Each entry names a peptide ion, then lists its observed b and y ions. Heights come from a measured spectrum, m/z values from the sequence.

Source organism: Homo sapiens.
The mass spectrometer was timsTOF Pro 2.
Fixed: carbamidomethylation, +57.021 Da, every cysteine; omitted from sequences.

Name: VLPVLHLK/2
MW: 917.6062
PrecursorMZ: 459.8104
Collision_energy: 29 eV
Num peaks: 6
260.197 51 y2
310.213 33 b3
397.256 47 y3
510.340 95 y4
609.408 59 y5
706.461 100 y6

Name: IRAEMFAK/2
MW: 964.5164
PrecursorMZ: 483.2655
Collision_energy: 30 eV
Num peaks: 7
270.192 33 b2
470.272 63 b4
496.259 36 y4
601.313 100 b5
696.339 28 y6
748.381 84 b6
819.418 67 b7

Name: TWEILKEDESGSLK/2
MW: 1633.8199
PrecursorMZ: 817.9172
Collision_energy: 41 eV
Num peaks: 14
288.134 20 b2
417.177 100 b3
620.325 46 y6
643.345 31 b5
735.352 22 y7
864.395 28 y8
900.483 18 b7
992.490 20 y9
1015.509 30 b8
1105.573 10 y10
1144.552 16 b9
1231.584 26 b10
1347.700 13 y12
1375.638 24 b12

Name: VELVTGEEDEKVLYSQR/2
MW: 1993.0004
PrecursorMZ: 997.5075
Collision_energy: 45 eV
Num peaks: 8
342.202 77 b3
553.273 45 y4
765.425 94 y6
857.425 100 b8
972.452 31 b9
1022.563 39 y8
1266.632 39 y10
1452.697 40 y12

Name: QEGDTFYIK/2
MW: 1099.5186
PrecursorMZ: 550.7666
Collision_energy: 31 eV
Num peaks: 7
260.197 100 y2
423.260 67 y3
570.329 58 y4
671.376 71 y5
786.403 76 y6
843.425 48 y7
972.467 34 y8

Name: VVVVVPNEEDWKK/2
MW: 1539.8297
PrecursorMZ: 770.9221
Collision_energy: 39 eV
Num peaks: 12
199.144 30 b2
298.213 42 b3
397.281 97 b4
461.287 29 y3
496.349 35 b5
576.314 38 y4
705.357 15 y5
834.399 26 y6
1045.495 100 y8
1144.563 33 y9
1243.632 27 y10
1342.700 20 y11

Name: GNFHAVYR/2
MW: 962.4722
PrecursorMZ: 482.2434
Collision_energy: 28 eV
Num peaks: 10
319.140 3 b3
338.182 16 y2
437.251 25 y3
456.199 14 b4
508.288 100 y4
527.236 7 b5
626.305 12 b6
645.347 95 y5
789.368 7 b7
792.415 16 y6